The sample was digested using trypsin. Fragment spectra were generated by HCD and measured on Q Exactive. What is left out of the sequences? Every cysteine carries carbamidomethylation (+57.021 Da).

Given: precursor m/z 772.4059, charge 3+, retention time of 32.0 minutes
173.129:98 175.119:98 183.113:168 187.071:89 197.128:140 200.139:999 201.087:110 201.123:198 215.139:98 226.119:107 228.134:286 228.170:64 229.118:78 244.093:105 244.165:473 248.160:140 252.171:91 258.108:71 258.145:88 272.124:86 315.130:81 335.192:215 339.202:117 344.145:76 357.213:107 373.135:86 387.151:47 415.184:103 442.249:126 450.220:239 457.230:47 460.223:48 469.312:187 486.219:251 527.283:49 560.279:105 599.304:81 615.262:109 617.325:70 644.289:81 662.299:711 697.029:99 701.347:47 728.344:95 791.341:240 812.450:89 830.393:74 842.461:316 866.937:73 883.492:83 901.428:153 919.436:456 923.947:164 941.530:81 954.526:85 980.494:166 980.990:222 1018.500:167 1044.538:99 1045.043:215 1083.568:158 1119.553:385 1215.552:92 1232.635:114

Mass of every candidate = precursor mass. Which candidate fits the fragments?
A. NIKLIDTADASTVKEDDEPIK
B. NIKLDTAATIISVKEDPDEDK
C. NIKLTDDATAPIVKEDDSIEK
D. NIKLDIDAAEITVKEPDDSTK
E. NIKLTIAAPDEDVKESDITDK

Answer: D
How many b and y ions match? 5 for A, 5 for B, 5 for C, 21 for D and 5 for E.

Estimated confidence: very strong, 99%
Peak assignments: internal TV-CO 173.129; internal TV-H2O 183.113; internal DA 187.071; internal IT-H2O 197.128; a2 200.139; internal AE 201.087; internal TV 201.123; internal IT 215.139; b2 228.134; internal VK 228.170; internal LD 229.118; y2 248.160; internal DAA 258.108; internal KE 258.145; internal AAE 272.124; y3 335.192; b3-NH3 339.202; internal DID 344.145; internal KLD 357.213; internal DAAE 387.151; internal DIDA 415.184; b8 2+ 442.249; y4 450.220; internal LDID 457.230; y8 2+ 460.223; b4 469.312; y10 2+ 560.279; y6-H2O 644.289; y6 662.299; y7 791.341; b7 812.450; b8 883.492; y8-H2O 901.428; y8 919.436; y17 2+ 923.947; b9 954.526; y18 2+ 980.494; y18 2+ M+1 980.990; y9 1018.500; y19 2+ 1044.538; y19 2+ M+1 1045.043; b10 1083.568; y10 1119.553; y11 1232.635